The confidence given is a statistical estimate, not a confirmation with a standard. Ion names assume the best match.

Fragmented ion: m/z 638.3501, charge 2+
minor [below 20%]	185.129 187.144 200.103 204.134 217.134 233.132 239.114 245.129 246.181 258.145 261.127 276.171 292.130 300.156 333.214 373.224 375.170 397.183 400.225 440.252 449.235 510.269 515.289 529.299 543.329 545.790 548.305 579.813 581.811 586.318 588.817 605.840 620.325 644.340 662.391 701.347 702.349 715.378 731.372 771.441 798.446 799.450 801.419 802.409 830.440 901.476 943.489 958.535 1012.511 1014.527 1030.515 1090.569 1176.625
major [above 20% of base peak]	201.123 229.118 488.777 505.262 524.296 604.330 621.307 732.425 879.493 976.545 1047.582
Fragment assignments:
246.181	y2
333.214	y3
505.262	y5
604.330	y6
732.425	y7
879.493	y8
440.252	y8^2+
976.545	y9
488.777	y9^2+
1047.582	y10
524.296	y10^2+
1176.625	y11
588.817	y11^2+
229.118	b2
300.156	b3
771.441	b7
943.489	b9
1030.515	b10
586.318	y6-H2O
958.535	y9-H2O
515.289	y10-H2O^2+
579.813	y11-H2O^2+
1012.511	b10-H2O
201.123	a2
217.134	internal-PF-CO
245.129	internal-PF
276.171	internal-FK
373.224	internal-PFK
644.340	internal-PFKVGD
Best match: VEAPFKVGDSVK
Reliability: confident
Modified residues: none; Elemental formula: C58H94N14O18; Calculated mass: 1274.6871 Da; Mass error: -1.1 ppm; Share of listed intensity explained: 72%; Bond coverage: 9 of 11; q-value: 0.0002; Source protein: Transcription termination/antitermination protein NusG (nusG, Q8KG20); Residues: 132-143; Protein's organism: Chlorobaculum tepidum; Observed mass: 1274.686 Da; Termini: one end was not made by the enzyme

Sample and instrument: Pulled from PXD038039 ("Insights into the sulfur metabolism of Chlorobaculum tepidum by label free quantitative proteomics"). The origin of the sample is Chlorobaculum tepidum TLS. Sample conditions: material: whole cell lysate; time: 40 hours post incubation. The digesting enzyme was trypsin. Fragmentation: HCD.